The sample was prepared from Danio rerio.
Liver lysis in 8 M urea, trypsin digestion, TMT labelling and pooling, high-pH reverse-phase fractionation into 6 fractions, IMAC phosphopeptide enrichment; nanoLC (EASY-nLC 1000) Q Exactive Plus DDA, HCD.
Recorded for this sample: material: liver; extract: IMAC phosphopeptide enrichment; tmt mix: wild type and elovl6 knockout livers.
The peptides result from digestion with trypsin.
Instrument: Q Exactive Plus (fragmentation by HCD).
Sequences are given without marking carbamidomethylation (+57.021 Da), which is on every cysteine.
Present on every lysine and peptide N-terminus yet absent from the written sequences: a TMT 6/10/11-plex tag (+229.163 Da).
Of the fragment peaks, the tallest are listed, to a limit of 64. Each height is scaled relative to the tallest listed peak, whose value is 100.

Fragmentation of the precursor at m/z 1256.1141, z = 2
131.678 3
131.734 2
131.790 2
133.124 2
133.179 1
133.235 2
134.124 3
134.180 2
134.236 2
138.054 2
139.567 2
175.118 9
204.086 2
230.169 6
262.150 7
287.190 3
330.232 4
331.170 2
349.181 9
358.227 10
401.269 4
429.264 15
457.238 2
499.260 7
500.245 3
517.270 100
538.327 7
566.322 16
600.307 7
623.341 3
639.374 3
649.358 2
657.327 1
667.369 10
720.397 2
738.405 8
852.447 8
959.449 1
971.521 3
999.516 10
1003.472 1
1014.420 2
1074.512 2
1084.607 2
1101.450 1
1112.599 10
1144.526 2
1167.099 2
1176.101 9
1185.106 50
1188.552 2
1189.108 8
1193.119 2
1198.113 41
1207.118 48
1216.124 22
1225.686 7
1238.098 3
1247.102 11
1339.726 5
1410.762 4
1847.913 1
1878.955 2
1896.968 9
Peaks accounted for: 175.12 y1 +R, 262.15 y2 +S, 349.18 y3 +S, 517.27 y5 +PA, 1014.42 y10, 1101.45 y11 +S, 287.19 b1 +G, 358.23 b2 +A, 429.26 b3 +A, 566.32 b4 +H, 667.37 b5 +T, 738.41 b6 +A, 852.45 b7 +N, 999.52 b8 +F, 1112.60 b9 +L, 1225.69 b10 +L, 1339.73 b11 +N, 1410.76 b12 +A, 331.17 y3-18, 499.26 y5-18, 500.25 y5-17, 600.31 y6-98, 1003.47 y11-98, 1074.51 y12-98, 1188.55 y13-98, 1847.91 y19-98, 649.36 b5-18, 720.40 b6-18, 1896.97 b18-98, 330.23 a2, 401.27 a3, 538.33 a4, 639.37 a5, 971.52 a8, 1084.61 a9, 1207.12 precursor-98^2, 1247.10 precursor-18^2, 230.17 whole tag
Possible identities:
1. GAAHTANFLLNASGGTTT[+79.9663]PASSR, very high
Mods: phosphorylation on T18; Matched intensity: 67%; Backbone bonds with an ion: 17 of 22; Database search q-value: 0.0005; Species: Danio rerio; Precursor neutral mass: 2510.214 Da